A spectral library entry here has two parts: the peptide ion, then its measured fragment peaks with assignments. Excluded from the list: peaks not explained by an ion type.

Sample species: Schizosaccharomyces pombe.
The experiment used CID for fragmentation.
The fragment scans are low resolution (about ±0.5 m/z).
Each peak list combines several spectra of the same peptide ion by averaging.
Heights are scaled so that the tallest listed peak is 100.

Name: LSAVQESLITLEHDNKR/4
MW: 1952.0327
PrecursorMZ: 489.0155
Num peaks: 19
201.10 5 b2
376.00 14 y9^3
456.40 13 y7^2
471.20 9 b9^2 or a5
507.00 55 y8^2
528.60 14 y13^3
561.60 22 y14^3
563.50 100 y9^2
585.20 56 y15^3
614.20 33 y16^3
619.80 28 y10^2
663.60 21 y11^2
697.30 13 b7-H2O
715.40 7 b7
716.40 2 b7 isotope
728.00 20 y12^2
792.00 29 y13^2
828.50 8 b8
829.40 4 b8 isotope
How sure: firm

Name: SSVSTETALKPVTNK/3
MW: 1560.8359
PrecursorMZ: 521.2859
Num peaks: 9
175.00 5 b2
274.20 2 b3
361.20 2 b4
486.20 11 y9^2
503.10 19 b10^2
558.40 8 y5
601.50 13 y11^2
645.00 100 y12^2
694.60 76 y13^2
How sure: firm